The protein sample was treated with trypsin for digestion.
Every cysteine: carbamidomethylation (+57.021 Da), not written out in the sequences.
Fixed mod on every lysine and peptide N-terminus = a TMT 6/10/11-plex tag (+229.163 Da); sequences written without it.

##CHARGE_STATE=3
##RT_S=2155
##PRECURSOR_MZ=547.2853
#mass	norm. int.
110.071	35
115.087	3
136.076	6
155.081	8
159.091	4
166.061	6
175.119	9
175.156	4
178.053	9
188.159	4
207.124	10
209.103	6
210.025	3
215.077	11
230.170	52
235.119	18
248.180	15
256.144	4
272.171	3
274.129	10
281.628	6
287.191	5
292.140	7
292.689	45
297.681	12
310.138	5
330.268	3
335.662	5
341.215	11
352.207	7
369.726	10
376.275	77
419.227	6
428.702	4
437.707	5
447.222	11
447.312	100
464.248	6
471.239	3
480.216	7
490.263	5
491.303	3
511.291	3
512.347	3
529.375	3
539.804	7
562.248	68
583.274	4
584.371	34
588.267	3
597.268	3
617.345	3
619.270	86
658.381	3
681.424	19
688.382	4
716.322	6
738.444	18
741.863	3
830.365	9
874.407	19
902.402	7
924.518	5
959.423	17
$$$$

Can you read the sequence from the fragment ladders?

With a charge of 3+, the precursor at m/z 547.2853 amounts to 1638.834 Da as a neutral molecule.

The y-ion series, read from the C-terminus, with a start of 19.018 (water plus a proton):
y1 376.275: +357.257 = K(+229.16)
y2 447.312: +71.037 = A
y3 584.371: +137.059 = H
y4 681.424: +97.053 = P
y5 738.444: +57.020 = G
y6 924.518: +186.074 = W
Taking the last y ion from MH+ leaves 715.32 = a gap, left open

b ladder as read from the N-terminus, with a proton (1.007) as the base:
b1 287.191: +286.184 = G with the terminal +229.16
b2 447.222: +160.031 = C(+57.02)
b3 562.248: +115.026 = D
b4 619.270: +57.022 = G
b5 716.322: +97.052 = P
b6 902.402: +186.080 = W
b7 959.423: +57.021 = G

Record: peptide GCDGPWGPHAK, matched; mass 1638.834 Da, calculated.

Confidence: 99%
Matched peaks: 376.28 -> y1 | 447.31 -> y2 | 584.37 -> y3 | 292.69 -> y3++ | 681.42 -> y4 | 341.22 -> y4++ | 738.44 -> y5 | 369.73 -> y5++ | 924.52 -> y6 | 511.29 -> y7++ | 539.80 -> y8++ | 287.19 -> b1 | 447.22 -> b2 | 562.25 -> b3 | 619.27 -> b4 | 716.32 -> b5 | 902.40 -> b6 | 959.42 -> b7 | 597.27 -> b9++ | 588.27 -> b9-H2O++ | 419.23 -> a2 | 874.41 -> a6 | 155.08 -> internal GP | 207.12 -> internal PH-CO | 209.10 -> internal HA | 235.12 -> internal PH | 292.14 -> internal GPH | 110.07 -> imm(H) | 159.09 -> imm(W) | 230.17 -> tag ion